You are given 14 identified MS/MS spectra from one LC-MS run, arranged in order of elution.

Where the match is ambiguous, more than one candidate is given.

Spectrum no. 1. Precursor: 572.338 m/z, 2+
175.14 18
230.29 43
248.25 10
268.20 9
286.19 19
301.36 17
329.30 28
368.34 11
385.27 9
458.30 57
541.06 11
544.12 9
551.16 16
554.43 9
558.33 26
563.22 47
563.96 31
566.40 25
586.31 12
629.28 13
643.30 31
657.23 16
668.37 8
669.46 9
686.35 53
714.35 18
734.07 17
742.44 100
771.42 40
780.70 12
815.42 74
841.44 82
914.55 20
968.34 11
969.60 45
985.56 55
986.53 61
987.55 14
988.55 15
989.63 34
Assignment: (tmt)-VEQGVVQR
Confidence: 99%
Fragment annotation:
  175.14 y1
  286.19 y2-NH3
  301.36 a1
  329.30 b1
  385.27 y3-NH3
  458.30 b2
  558.33 y5 or a3
  563.22 precursor-H2O++
  586.31 b3
  643.30 b4
  668.37 y6-H2O
  669.46 y6-NH3
  686.35 y6
  742.44 b5
  815.42 y7
  841.44 b6
  969.60 b7

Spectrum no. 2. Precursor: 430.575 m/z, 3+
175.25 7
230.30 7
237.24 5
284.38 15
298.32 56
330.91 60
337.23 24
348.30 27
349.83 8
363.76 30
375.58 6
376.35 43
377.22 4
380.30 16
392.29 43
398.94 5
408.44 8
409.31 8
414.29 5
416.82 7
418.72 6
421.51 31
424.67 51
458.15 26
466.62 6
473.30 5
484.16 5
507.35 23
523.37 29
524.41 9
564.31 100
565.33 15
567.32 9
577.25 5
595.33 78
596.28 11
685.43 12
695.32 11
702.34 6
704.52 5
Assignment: (tmt)-IDHMGMK(tmt)
Confidence: 99%
Fragment annotation:
  298.32 b3++
  348.30 y4++
  363.76 b4++
  376.35 y1
  377.22 y1 13C
  392.29 b5++
  416.82 y5++
  424.67 precursor-H2O+++
  458.15 b2 or b6++
  507.35 y2
  564.31 y3
  565.33 y3 13C
  567.32 a3
  577.25 b3-H2O
  595.33 b3
  596.28 b3 13C
  695.32 y4

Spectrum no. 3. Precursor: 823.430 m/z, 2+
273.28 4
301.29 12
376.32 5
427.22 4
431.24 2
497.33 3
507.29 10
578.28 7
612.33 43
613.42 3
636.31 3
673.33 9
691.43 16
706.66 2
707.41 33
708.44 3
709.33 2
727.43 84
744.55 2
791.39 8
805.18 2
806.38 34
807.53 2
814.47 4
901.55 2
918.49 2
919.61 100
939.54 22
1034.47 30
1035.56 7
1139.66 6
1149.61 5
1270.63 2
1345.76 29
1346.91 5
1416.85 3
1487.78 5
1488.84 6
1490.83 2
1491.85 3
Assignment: (tmt)-APVDDPDAEMK(tmt)
Confidence: 99%
Fragment annotation:
  273.28 a1
  301.29 b1
  376.32 y1
  497.33 b3
  507.29 y2
  612.33 b4
  613.42 b4 13C
  636.31 y3
  673.33 y10++
  707.41 y4
  708.44 y4 13C
  727.43 b5
  814.47 precursor-H2O++
  901.55 y6-H2O
  919.61 y6
  939.54 b7
  1034.47 y7
  1035.56 y7 13C
  1139.66 b9
  1149.61 y8
  1270.63 b10
  1345.76 y10
  1346.91 y10 13C

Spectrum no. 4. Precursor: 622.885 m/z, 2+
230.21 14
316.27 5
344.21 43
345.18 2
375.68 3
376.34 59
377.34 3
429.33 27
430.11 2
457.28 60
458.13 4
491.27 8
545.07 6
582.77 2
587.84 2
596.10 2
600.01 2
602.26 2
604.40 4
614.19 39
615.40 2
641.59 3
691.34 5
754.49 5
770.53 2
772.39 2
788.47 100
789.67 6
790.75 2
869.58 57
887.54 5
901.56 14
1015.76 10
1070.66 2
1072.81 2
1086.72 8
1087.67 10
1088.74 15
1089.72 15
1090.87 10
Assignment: (tmt)-NLPSLDK(tmt)
Confidence: 99%
Fragment annotation:
  316.27 a1
  344.21 b1
  376.34 y1
  377.34 y1 13C
  429.33 a2
  457.28 b2
  458.13 b2 13C
  491.27 y2
  604.40 y3
  614.19 precursor-H2O++
  691.34 y4
  754.49 b5
  770.53 y5-H2O
  788.47 y5
  869.58 b6
  901.56 y6

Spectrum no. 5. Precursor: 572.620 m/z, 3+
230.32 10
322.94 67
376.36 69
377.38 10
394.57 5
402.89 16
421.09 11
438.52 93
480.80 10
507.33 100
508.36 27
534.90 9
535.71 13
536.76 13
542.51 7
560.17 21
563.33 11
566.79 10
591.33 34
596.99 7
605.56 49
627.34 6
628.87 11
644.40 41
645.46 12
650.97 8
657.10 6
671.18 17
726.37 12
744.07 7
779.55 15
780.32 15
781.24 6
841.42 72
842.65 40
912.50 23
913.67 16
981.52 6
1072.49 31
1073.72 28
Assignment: (tmt)-WFYDAC(cam)HMK(tmt)
Confidence: 99%
Fragment annotation:
  322.94 y3++
  376.36 y1
  377.38 y1 13C
  402.89 y4++
  421.09 b4++
  438.52 y5++
  507.33 y2
  508.36 y2 13C
  536.76 b6++
  563.33 b2
  566.79 precursor-H2O+++
  605.56 b7++
  627.34 y3-NH3
  644.40 y3
  645.46 y3 13C
  650.97 y8++
  671.18 b8++
  726.37 b3
  841.42 b4
  912.50 b5
  913.67 b5 13C
  1072.49 b6

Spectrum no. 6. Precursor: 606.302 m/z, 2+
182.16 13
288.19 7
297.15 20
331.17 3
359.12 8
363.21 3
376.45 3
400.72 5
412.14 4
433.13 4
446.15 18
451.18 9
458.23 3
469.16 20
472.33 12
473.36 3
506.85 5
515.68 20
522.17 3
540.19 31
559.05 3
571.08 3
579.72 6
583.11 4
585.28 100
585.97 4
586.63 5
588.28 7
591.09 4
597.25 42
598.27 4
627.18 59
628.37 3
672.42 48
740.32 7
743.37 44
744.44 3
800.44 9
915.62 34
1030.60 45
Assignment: (tmt)-EIISAGDDY
Confidence: 99%
Fragment annotation:
  182.16 y1
  297.15 y2
  331.17 a1
  359.12 b1
  412.14 y3
  451.18 y4-H2O
  469.16 y4
  472.33 b2
  473.36 b2 13C
  522.17 y5-H2O
  540.19 y5
  585.28 b3
  597.25 precursor-H2O++
  627.18 y6
  628.37 y6 13C
  672.42 b4
  740.32 y7
  743.37 b5
  744.44 b5 13C
  800.44 b6
  915.62 b7
  1030.60 b8

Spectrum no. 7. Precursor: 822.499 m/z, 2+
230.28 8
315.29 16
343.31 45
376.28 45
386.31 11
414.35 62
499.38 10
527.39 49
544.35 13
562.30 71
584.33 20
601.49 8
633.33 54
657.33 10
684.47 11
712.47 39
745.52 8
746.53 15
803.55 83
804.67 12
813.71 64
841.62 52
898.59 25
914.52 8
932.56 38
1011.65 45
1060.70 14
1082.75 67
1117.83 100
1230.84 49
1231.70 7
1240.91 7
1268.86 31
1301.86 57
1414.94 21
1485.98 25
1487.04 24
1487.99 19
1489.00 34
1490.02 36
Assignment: (tmt)-LALGQEGLAWK(tmt)
Confidence: 99%
Fragment annotation:
  315.29 a1
  343.31 b1
  376.28 y1
  386.31 a2
  414.35 b2
  499.38 a3
  527.39 b3
  544.35 y2-H2O
  562.30 y2
  584.33 b4
  633.33 y3
  684.47 a5
  712.47 b5
  746.53 y4
  803.55 y5
  804.67 y5 13C
  813.71 precursor-H2O++
  841.62 b6
  898.59 b7
  914.52 y6-H2O
  932.56 y6
  1011.65 b8
  1060.70 y7
  1082.75 b9
  1117.83 y8
  1230.84 y9
  1231.70 y9 13C
  1240.91 a10
  1268.86 b10
  1301.86 y10

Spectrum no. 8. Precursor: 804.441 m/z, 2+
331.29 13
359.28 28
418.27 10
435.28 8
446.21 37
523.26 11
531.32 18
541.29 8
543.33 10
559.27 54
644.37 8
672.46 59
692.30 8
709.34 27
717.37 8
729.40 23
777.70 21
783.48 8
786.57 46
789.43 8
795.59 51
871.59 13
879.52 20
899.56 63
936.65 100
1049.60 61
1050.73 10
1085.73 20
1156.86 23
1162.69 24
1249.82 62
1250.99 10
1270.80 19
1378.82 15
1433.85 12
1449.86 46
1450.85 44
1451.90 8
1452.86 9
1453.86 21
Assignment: (tmt)-ESLLGGIWANYR
Confidence: 99%
Fragment annotation:
  331.29 a1
  359.28 b1
  418.27 a2
  435.28 y3-NH3
  446.21 b2
  523.26 y4
  531.32 a3
  541.29 b3-H2O
  559.27 b3
  644.37 a4
  672.46 b4
  692.30 y5-NH3
  709.34 y5
  729.40 b5
  786.57 b6
  795.59 precursor-H2O++
  871.59 a7
  879.52 y7
  899.56 b7
  936.65 y8
  1049.60 y9
  1050.73 y9 13C
  1085.73 b8
  1156.86 b9
  1162.69 y10
  1249.82 y11
  1250.99 y11 13C
  1270.80 b10
  1433.85 b11

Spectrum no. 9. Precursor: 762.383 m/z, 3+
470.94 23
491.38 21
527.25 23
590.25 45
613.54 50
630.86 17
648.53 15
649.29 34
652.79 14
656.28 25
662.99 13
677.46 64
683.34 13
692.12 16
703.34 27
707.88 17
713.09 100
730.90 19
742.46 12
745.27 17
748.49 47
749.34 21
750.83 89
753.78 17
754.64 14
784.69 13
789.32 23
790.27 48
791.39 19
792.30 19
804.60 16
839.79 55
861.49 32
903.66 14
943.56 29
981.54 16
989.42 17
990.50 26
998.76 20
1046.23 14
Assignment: (tmt)-DPGLAADAIDGAGAASINWDR
Confidence: 90%
Fragment annotation:
  590.25 y4
  613.54 b11++
  649.29 b12++
  677.46 b13++
  683.34 b5
  703.34 y5
  713.09 b14++
  748.49 b15++
  790.27 y6
  791.39 y6 13C
  861.49 y7
  989.42 y9
  998.76 b19++

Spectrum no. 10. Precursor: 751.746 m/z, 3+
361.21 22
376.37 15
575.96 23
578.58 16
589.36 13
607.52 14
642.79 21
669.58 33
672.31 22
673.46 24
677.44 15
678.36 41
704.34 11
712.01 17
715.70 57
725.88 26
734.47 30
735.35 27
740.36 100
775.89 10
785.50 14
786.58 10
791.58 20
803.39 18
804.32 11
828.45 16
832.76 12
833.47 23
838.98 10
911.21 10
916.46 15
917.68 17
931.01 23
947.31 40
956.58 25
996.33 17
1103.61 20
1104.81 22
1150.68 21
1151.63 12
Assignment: (tmt)-ISEVGLQFPHIVDVEWR
Confidence: 99%
Fragment annotation:
  361.21 y2
  575.96 y9++
  589.36 y4
  669.58 b10++
  704.34 y5
  725.88 b11++
  803.39 y6
  804.32 y6 13C
  828.45 b6
  838.98 y14-H2O++
  916.46 y7
  947.31 b15++
  956.58 b7
  1103.61 b8
  1150.68 y9
  1151.63 y9 13C

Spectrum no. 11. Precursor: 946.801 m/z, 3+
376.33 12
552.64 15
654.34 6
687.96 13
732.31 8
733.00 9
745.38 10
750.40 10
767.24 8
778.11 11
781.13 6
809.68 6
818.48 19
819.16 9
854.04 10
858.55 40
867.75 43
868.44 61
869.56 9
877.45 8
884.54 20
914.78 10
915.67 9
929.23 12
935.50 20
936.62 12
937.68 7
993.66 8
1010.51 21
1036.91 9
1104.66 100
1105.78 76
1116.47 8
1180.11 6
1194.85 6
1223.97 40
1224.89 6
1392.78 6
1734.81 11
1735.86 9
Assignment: (tmt)-DSIAEISC(cam)TWADGVPAGEGEIIYR
Confidence: 90%
Fragment annotation:
  745.38 b5
  750.40 y6
  781.13 b12-H2O++
  809.68 b13-H2O++
  818.48 b13++
  858.55 b6
  867.75 y16++
  1104.66 y10
  1105.78 y10 13C
  1194.85 b21++
  1392.78 b10
  1734.81 b14
  1735.86 b14 13C

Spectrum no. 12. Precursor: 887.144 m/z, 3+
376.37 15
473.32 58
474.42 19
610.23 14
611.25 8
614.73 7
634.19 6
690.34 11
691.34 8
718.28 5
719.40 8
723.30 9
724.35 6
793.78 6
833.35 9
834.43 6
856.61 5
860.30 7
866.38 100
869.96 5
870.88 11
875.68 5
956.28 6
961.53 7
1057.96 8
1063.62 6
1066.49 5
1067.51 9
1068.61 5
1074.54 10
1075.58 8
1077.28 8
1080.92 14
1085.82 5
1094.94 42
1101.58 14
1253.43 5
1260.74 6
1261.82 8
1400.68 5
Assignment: (tmt)-DM(ox)LLDQLSVGDFEEVLHPK(tmt)
Confidence: 99%
Fragment annotation:
  376.37 y1
  473.32 y2
  474.42 y2 13C
  610.23 y3
  611.25 y3 13C
  690.34 a4
  718.28 b4
  723.30 y4
  793.78 y12++
  833.35 b5
  834.43 b5 13C
  961.53 b6
  1063.62 y7-NH3
  1074.54 b7
  1075.58 b7 13C
  1260.74 b9

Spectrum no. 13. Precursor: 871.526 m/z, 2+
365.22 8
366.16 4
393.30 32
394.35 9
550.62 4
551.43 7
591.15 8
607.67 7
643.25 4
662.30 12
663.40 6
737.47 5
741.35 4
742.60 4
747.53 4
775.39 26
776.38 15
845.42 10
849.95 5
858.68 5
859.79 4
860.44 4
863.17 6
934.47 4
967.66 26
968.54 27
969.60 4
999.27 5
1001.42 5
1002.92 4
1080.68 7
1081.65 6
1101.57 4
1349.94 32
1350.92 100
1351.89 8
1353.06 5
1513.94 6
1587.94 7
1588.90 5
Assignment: (tmt)-YPTAIPEVLAAVLR
Confidence: 90%
Fragment annotation:
  365.22 a1
  393.30 b1
  394.35 b1 13C
  591.15 b3
  662.30 b4
  663.40 b4 13C
  741.35 y7
  747.53 a5
  775.39 b5
  776.38 b5 13C
  967.66 y9
  1001.42 b7
  1080.68 y10
  1081.65 y10 13C
  1349.94 y13

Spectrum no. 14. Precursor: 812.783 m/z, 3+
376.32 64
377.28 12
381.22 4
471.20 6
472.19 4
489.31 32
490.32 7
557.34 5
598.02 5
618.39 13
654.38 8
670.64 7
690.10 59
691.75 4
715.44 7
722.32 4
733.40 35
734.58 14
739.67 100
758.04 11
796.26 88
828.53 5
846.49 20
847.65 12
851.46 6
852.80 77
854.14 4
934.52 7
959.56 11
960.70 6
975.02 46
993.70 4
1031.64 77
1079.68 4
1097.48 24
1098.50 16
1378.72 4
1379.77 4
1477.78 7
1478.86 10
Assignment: (tmt)-APEDEYYPIAVLIDELK(tmt)
Confidence: 99%
Fragment annotation:
  376.32 y1
  377.28 y1 13C
  381.22 b2-NH3
  489.31 y2
  490.32 y2 13C
  598.02 b8++
  618.39 y3
  654.38 b9++
  670.64 y10++
  690.10 b10++
  715.44 y4-H2O
  733.40 y4
  734.58 y4 13C
  739.67 b11++
  796.26 b12++
  828.53 y5-H2O
  846.49 y5
  847.65 y5 13C
  852.80 b13++
  934.52 b6
  959.56 y6
  960.70 y6 13C
  1097.48 b7
  1098.50 b7 13C
  1378.72 b10
  1379.77 b10 13C
  1477.78 b11

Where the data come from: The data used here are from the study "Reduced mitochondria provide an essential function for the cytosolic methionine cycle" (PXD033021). The material is from Paratrimastix pyriformis. The study maps the subcellular proteome of the free-living anaerobic flagellate Paratrimastix pyriformis, which has reduced mitochondria, using LOPIT. Differential centrifugation fractions were TMT-labelled, pooled into one multiplex and split into high-pH reversed-phase fractions, to assign proteins to organelles including those of one-carbon folate metabolism. Experimental condition: material: cells; tmt channels: differential centrifugation subcellular fractions (LOPIT). The protease used was trypsin. The spectra come from Orbitrap Fusion, and fragmentation was by CID. Fragment masses are of low resolution, good to about 0.5 m/z.